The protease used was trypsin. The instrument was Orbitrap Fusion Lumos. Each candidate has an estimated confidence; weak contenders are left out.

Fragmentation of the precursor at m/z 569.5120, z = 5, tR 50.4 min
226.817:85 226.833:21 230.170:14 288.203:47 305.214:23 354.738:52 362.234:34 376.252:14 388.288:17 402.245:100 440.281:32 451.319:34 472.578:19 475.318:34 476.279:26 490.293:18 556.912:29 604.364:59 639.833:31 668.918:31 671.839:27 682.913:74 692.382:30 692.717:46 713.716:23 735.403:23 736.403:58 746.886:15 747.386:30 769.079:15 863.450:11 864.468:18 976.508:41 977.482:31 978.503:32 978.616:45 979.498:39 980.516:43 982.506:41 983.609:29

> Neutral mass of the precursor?
M = (m/z − 1.00728) × 5 = 2842.524 Da.

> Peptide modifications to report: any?
Yes, the peptide has a TMTpro tag on the N-terminus, oxidation on M13 and a TMTpro tag on K19.

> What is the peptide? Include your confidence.
1. [+304.2071]-GLETPLRPPVHEM[+15.9949]DNETRK[+304.2071]: 0.99

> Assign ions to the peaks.
305.214 is whole tag, 354.738 is y3++, 362.234 is b1, 451.319 is y1, 475.318 is b2, 476.279 is y5++, 604.364 is b3, 639.833 is y8-CH4SO++, 671.839 is y8++, 682.913 is b10++, 713.716 is y15+++, 747.386 is y16+++

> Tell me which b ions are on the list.
b1, b2, b3 and b10.

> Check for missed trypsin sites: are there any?
The number of missed sites is 1: after R18.

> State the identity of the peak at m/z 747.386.
The ion y16+++ accounts for m/z 747.386: the last 16 residues (TPLRPPVHEMDNETRK), charge 3+.